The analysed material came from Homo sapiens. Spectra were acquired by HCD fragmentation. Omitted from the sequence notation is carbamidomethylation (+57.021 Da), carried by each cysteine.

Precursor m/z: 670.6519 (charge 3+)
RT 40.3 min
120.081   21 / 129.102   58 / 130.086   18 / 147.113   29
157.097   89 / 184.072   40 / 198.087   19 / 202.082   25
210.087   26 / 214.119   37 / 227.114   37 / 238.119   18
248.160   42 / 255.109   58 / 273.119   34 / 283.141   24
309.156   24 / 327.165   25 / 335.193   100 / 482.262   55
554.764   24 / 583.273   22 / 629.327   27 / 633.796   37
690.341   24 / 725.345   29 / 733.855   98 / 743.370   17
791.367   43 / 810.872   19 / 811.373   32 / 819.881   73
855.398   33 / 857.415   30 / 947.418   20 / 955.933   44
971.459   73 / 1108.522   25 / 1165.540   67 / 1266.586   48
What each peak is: 120.081 [imm(F)]; 129.102 [a2]; 130.086 [y1-17]; 147.113 [y1]; 157.097 [b2]; 184.072 [internal GGS-18]; 202.082 [internal GGS]; 214.119 [b3]; 248.160 [y2]; 273.119 [internal GGSA]; 283.141 [b4-18]; 335.193 [y3]; 482.262 [y4]; 554.764 [y9^2+]; 583.273 [y10^2+]; 629.327 [y5]; 633.796 [y11^2+]; 690.341 [y12^2+]; 725.345 [y13-17^2+]; 733.855 [y13^2+]; 743.370 [y6]; 791.367 [y14^2+]; 810.872 [y15-18^2+]; 811.373 [y15-17^2+]; 819.881 [y15^2+]; 855.398 [y16^2+]; 857.415 [y7]; 947.418 [y19-17^2+]; 955.933 [y19^2+]; 971.459 [y8]; 1108.522 [y9]; 1165.540 [y10]; 1266.586 [y11]
Sequence: VGGSAGN[Deamidated]SLTGHNNNFFSTK
Confidence in the match: firm, 99%
PTMs: deamidation on N7 | Molecular formula: C85H128N26O31 | Calculated mass: 2008.9239 Da | Bonds covered: 19 of 19 | Species: Homo sapiens | Order taken from the database: none